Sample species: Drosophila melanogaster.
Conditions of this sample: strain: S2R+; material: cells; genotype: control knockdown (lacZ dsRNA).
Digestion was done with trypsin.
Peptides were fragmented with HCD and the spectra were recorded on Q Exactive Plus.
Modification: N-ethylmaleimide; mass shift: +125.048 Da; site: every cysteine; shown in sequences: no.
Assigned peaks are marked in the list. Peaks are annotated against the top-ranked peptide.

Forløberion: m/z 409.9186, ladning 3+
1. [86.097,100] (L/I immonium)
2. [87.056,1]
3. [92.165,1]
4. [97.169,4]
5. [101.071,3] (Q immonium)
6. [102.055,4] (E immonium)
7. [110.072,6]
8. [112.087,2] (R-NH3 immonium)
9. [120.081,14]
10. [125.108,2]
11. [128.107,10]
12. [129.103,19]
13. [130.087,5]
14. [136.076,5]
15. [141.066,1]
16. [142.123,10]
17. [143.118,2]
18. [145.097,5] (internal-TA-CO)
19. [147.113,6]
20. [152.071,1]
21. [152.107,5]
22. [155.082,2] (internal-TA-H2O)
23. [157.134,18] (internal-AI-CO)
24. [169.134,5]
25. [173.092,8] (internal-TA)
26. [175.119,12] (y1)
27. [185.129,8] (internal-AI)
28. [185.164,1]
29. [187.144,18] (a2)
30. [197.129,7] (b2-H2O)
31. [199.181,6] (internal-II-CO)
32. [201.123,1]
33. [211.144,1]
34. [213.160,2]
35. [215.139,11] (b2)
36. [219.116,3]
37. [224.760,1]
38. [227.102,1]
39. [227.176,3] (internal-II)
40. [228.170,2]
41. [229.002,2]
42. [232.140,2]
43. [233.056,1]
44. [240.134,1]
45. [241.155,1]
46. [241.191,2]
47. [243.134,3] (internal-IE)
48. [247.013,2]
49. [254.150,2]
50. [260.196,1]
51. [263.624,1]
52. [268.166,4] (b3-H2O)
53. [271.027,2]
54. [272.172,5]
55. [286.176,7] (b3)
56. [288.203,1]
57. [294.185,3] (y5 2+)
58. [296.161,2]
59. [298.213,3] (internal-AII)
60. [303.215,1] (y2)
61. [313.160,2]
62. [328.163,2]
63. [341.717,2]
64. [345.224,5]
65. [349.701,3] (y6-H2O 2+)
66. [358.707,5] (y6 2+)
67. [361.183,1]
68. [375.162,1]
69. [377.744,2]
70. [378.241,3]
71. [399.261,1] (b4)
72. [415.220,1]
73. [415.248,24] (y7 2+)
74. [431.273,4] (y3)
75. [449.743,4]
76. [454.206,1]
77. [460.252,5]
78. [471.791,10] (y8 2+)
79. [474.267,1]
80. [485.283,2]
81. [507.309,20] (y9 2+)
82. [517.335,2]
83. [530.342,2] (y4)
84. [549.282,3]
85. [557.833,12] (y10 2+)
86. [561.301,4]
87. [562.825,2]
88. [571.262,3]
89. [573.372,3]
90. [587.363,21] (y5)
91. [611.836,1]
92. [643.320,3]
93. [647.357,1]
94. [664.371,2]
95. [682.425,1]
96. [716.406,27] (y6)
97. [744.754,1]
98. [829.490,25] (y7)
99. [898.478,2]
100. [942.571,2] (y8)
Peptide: LTAIIEGVQKR (very high, 99%)
PTMs: none
Formula: C54H98N16O16
Matched intensity: 66%
Taxon: Drosophila melanogaster
Precursor neutral mass: 1226.734 Da
Order not shown by the fragments: none
Probable second peptide in the scan: TGHFQVTDLGR, 3+, precursor 410.88. Ions: y2 232.140, y3 345.224, y4 460.252, y5 561.301, b5 571.262